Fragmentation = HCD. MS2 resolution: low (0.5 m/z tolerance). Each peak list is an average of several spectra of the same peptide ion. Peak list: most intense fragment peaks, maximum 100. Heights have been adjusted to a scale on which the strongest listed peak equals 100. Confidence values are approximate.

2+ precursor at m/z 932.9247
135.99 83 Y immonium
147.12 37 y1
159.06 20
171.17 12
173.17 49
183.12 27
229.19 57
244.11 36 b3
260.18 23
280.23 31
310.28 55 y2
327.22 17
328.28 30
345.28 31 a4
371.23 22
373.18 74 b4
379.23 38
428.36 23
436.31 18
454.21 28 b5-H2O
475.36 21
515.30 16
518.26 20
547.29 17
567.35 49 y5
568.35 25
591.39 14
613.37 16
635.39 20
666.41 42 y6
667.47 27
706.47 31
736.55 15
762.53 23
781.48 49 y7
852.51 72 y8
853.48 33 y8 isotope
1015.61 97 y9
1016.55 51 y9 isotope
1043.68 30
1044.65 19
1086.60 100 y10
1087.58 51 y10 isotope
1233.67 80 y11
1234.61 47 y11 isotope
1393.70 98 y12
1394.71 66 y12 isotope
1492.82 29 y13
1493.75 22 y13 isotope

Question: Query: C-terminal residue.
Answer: K (lysine).

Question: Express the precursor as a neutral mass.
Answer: That works out to 1863.835 Da: (m/z − 1.00728) × 2.

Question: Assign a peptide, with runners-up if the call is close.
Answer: GSVEVC(cam)FAYADVDAAYK [near certain]